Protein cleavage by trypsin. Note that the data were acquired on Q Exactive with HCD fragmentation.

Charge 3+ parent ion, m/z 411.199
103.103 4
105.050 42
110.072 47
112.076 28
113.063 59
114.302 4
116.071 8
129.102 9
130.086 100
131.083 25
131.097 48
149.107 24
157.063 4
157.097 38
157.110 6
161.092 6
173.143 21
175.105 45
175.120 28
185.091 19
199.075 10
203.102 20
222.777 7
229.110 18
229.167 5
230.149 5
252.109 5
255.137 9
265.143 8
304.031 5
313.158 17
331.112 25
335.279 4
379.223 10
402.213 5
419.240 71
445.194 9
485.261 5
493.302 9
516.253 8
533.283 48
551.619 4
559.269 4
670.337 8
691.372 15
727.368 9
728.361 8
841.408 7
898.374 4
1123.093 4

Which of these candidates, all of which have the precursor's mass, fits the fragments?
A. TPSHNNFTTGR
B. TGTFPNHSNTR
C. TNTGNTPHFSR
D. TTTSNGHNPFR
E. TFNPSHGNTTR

TTTSNGHNPFR, candidate D.

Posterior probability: 0.99
Fragment matches: Imm-H = 110.072, y1-H2O = 157.110, a2 = 175.105, y1 = 175.120, b2-H2O = 185.091, b2 = 203.102, y3-NH3 = 402.213, y3 = 419.240, y4-NH3 = 516.253, y4 = 533.283, y5 = 670.337, y6 = 727.368, y7 = 841.408